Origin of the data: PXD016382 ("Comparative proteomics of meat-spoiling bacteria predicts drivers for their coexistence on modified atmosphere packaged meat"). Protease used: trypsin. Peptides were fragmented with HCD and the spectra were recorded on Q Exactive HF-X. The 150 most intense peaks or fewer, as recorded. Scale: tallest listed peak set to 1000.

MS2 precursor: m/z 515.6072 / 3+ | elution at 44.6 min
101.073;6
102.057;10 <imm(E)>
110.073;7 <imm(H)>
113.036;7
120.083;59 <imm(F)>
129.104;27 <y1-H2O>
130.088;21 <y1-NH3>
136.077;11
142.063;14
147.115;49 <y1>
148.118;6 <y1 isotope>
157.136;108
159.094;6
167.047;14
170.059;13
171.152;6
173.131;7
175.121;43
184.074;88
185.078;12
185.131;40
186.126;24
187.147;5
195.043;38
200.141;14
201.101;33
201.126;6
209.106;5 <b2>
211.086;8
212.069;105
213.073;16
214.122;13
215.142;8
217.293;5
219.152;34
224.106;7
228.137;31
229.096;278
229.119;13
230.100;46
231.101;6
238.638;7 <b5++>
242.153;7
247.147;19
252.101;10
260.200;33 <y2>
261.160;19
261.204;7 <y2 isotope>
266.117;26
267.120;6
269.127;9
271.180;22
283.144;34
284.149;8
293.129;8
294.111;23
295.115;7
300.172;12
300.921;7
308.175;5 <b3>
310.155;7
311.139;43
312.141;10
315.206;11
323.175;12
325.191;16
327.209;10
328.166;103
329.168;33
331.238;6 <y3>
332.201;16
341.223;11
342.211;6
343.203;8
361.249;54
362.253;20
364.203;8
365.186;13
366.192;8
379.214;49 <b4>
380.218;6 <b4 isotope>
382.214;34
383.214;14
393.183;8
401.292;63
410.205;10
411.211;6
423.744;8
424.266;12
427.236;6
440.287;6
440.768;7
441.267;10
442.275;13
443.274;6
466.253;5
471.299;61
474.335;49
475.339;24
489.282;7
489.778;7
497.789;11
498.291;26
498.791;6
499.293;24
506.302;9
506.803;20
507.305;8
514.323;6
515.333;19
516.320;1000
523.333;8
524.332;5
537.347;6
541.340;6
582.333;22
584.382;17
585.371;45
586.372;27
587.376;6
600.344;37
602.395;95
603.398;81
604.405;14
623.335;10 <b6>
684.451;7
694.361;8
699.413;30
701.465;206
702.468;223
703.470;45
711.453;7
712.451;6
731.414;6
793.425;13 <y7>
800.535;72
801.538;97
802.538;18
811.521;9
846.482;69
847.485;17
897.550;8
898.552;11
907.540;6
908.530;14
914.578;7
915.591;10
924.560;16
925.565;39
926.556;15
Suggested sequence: HAVAPFESNNFAIK (highly likely, 90%)
PTMs: none
Mass error: +13.9 ppm
Explained intensity: 7%
Protein match: acylphosphatase (C122C_0998, A0A9Q3SZB5)
Protein's organism: Leuconostoc gasicomitatum
Observed mass: 1543.800 Da
Order not shown by the fragments: H1-A2, S8-F11
Probably mixed in: NNVVQLTLK, charge 2, m/z 514.81; its peaks: 229.096 (b2) | 328.166 (b3) | 361.249 (y3) | 427.236 (b4) | 474.335 (y4) | 602.395 (y5) | 701.465 (y6) | 800.535 (y7) | 914.578 (y8)